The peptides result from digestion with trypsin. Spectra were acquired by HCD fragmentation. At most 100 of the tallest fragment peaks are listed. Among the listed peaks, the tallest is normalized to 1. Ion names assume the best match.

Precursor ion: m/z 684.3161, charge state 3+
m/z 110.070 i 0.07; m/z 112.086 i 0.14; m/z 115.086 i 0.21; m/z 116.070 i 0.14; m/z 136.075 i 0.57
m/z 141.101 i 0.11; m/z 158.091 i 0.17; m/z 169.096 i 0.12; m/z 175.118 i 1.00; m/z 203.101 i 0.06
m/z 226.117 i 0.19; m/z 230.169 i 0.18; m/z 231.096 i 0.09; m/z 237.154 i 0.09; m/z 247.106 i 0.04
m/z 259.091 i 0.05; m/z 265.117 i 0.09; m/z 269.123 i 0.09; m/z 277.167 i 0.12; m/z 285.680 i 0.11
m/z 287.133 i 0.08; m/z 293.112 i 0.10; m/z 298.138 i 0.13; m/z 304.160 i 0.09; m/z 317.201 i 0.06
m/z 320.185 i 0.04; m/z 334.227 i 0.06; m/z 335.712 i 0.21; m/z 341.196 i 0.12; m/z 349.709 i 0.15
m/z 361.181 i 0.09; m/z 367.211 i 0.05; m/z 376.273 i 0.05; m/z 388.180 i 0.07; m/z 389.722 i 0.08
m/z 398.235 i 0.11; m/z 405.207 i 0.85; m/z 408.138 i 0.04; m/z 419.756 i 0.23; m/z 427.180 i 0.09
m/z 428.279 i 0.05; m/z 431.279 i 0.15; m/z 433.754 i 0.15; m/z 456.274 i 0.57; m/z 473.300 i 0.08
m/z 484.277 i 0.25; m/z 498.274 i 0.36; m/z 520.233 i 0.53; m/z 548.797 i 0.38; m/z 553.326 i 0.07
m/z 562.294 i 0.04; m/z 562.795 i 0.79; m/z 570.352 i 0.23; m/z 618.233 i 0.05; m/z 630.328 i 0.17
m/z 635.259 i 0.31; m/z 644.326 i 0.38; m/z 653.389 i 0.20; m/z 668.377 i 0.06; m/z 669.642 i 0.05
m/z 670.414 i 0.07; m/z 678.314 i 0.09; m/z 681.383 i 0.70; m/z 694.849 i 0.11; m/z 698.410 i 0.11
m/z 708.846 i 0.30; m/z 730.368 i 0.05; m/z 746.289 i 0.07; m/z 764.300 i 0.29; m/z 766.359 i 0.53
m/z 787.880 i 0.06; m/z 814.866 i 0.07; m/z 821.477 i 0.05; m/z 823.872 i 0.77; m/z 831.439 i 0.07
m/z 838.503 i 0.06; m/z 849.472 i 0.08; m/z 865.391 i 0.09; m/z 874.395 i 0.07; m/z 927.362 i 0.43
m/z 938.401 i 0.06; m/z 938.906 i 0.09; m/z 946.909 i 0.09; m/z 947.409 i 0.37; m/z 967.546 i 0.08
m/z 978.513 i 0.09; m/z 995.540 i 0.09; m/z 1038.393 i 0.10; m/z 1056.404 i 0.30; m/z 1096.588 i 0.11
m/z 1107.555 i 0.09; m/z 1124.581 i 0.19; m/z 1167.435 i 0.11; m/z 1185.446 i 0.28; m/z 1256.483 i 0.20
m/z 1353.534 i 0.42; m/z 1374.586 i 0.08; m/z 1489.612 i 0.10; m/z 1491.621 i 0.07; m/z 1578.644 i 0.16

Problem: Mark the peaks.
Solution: 175.12 y(1)+, 405.21 y(3)+, 562.80 b(8)++, 823.87 b(12)++, 681.38 b(4)-NH3+, 136.08 Imm-Y, 456.27 b(2)-NH3+, 766.36 b(11)++, 520.23 y(4)+, 927.36 y(7)+, 1353.53 y(11)+, 644.33 b(9)++, 498.27 b(7)++, 635.26 y(5)+, 1056.40 y(8)+, 708.85 b(10)++, 764.30 y(6)+, 1185.45 y(9)+, 570.35 b(3)+, 1256.48 y(10)+, 1124.58 b(8)+, 226.12 int(PQ), 230.17 intact tag, 158.09 y(1)-NH3+, 1578.64 y(13)+, 433.75 b(6)++, 349.71 b(4)++, 112.09 Imm-R-NH3, 298.14 int(PAE), 341.20 b(4)-NH3++, 169.10 int(PA), 277.17 b(3)-NH3++, 1096.59 a(8)+, 285.68 b(3)++, 1167.44 y(9)-H2O+, 398.24 b(5)++, 698.41 b(4)+, 141.10 int(PA-CO), 1038.39 y(8)-H2O+, 293.11 int(EY), 995.54 b(7)+, 231.10 int(TE), 865.39 b(13)-H2O++, 265.12 int(EY-CO), 237.15 b(2)++, 1107.56 b(8)-NH3+, 304.16 y(2)+, 427.18 int(PAEE), 978.51 b(7)-NH3+, 678.31 precursor-H2O+++, 287.13 y(2)-NH3+, 849.47 b(6)-NH3+, 473.30 b(2)+, 967.55 a(7)+, 389.72 b(5)-NH3++, 746.29 y(6)-H2O+, 553.33 b(3)-NH3+, 874.40 b(13)++, 814.87 b(12)-H2O++, 670.41 a(4)+, 388.18 y(3)-NH3+, 317.20 b(1)+, 203.10 int(TE-CO), 259.09 int(EE), 618.23 y(5)-NH3+, 408.14 int(YED)

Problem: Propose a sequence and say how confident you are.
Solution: (tmt)-SRPQPAEEYEDDTER
Assignment confidence: 99%